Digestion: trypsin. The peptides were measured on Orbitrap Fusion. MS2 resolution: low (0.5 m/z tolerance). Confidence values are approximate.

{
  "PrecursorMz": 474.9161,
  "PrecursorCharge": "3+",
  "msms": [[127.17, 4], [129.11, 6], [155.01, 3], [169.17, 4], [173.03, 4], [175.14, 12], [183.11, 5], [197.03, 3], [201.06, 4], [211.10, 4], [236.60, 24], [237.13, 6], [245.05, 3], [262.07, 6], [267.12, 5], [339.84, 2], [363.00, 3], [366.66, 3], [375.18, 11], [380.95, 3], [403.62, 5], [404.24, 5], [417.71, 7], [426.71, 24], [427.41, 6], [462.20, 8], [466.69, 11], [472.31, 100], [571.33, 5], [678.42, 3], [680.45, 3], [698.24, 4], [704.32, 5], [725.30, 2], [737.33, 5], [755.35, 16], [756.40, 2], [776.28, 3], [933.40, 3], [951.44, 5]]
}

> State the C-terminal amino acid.
Arginine, symbol R.

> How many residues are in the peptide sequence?
Residue count: 13.

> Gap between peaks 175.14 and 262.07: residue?
Peak-to-peak difference 86.93; matches serine (S), residue mass 87.03.

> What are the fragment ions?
{"y1": 175.14, "y2": 262.07, "y3": 375.18, "y4": 472.31, "y4^2": 236.60, "y5": 571.33, "y7": 725.30, "b6": 698.24, "b7": 755.35, "b8^2": 426.71, "b9": 951.44, "y9-H2O^2": 462.20, "b7-H2O": 737.33, "b8-H2O^2": 417.71, "b9-H2O": 933.40, "b7 isotope": 756.40}

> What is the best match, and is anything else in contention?
  SKHETDGPVPLSR - 99%